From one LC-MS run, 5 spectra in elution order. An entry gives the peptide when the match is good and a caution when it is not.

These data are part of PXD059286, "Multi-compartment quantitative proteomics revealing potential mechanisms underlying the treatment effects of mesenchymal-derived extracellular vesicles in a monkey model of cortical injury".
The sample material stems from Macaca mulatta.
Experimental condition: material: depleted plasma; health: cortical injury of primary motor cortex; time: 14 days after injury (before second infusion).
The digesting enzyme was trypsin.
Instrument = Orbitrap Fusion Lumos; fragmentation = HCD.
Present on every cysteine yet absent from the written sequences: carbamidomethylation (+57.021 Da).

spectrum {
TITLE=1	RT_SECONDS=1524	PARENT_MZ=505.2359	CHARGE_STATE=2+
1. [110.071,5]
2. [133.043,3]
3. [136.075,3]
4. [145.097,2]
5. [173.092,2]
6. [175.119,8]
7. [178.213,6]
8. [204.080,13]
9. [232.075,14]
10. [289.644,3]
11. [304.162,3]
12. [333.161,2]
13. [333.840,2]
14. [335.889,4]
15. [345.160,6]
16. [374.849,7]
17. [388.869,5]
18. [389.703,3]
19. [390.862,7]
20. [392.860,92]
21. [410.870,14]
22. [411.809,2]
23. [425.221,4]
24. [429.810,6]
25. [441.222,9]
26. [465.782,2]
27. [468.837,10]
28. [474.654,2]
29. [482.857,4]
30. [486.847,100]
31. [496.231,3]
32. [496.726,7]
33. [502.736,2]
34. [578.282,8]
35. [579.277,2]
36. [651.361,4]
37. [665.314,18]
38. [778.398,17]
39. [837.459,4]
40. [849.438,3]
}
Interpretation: no reliable match

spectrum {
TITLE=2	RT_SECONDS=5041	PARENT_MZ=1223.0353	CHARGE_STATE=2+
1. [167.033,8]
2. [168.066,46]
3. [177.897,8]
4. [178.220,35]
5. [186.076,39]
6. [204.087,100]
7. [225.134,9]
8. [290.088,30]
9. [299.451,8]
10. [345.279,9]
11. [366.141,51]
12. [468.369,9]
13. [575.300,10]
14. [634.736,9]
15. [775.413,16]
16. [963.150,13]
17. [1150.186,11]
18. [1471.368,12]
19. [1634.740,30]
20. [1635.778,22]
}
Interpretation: unidentified

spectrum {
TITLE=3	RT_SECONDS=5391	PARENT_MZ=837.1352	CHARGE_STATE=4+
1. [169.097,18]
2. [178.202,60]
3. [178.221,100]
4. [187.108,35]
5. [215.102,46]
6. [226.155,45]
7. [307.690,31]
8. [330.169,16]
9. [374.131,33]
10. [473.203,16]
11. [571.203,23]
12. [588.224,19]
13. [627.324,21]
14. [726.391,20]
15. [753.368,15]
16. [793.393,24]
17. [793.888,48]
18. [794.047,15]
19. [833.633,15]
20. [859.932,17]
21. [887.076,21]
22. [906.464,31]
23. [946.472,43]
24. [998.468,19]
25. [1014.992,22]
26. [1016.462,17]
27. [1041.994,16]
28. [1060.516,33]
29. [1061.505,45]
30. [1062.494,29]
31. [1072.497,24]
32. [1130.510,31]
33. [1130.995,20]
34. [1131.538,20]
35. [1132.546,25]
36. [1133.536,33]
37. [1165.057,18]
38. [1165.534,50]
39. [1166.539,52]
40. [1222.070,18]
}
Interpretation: unknown

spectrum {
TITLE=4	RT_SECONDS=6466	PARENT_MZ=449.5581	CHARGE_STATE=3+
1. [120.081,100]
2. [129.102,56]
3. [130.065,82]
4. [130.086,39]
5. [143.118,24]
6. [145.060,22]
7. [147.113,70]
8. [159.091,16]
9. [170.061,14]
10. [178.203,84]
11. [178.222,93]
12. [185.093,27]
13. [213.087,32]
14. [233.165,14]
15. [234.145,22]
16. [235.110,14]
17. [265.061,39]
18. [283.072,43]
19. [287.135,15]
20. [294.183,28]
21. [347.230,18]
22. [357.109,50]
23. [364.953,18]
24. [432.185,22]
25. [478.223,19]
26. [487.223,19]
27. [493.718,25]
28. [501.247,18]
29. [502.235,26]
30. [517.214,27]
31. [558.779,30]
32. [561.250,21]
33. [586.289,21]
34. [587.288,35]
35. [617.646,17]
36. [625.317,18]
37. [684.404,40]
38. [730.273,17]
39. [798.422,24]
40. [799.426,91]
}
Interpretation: unknown

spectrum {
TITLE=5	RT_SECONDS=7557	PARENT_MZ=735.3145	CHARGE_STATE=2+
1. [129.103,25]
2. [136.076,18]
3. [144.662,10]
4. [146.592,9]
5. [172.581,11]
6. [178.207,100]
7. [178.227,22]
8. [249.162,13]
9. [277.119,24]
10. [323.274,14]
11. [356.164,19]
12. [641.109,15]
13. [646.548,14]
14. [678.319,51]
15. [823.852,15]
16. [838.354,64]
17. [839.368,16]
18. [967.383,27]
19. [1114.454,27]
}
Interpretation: unknown